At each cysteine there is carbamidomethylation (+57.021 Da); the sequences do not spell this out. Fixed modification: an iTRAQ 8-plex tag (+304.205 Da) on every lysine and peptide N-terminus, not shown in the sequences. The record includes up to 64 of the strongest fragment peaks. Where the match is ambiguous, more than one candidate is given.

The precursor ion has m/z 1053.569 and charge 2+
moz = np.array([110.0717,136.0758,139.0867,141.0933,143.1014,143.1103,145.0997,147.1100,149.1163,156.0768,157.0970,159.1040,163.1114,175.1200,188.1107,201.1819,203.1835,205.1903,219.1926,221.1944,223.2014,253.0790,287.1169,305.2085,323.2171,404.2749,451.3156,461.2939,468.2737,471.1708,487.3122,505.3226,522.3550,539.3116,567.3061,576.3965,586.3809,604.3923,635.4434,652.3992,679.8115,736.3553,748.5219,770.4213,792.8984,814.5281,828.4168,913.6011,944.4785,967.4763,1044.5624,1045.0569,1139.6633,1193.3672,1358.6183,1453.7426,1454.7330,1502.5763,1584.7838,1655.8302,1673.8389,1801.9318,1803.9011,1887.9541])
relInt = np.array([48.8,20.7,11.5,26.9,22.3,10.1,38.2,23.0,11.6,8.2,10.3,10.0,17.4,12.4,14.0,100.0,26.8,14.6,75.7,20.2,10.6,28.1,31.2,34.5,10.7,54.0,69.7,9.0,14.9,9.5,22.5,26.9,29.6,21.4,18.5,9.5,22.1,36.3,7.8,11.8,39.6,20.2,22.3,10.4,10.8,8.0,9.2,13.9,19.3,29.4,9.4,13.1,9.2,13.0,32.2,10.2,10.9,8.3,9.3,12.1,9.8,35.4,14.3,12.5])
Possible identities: {"FDREDFEDLLAK": 0.99}
Monoisotopic mass: 2105.1254 Da
Bond coverage: 6 of 11
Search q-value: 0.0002
Measured neutral mass: 2105.123 Da
Order taken from the database: F1-D2, R3-D5, F6-D8
Assignments:
ion	m/z
y1	451.3156
y2	522.3550
y3	635.4434
y4	748.5219
y7	1139.6633
y10(2+)	770.4213
b2	567.3061
b5	967.4763
b8	1358.6183
b8(2+)	679.8115
b9(2+)	736.3553
b10	1584.7838
b10(2+)	792.8984
b11	1655.8302
b11(2+)	828.4168
y2-NH3	505.3226
a2	539.3116
precursor-H2O(2+)	1044.5624
precursor-NH3(2+)	1045.0569

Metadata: Sample source (organism): Penaeus vannamei. Protein digestion was performed with trypsin. Instrument used: Q Exactive HF.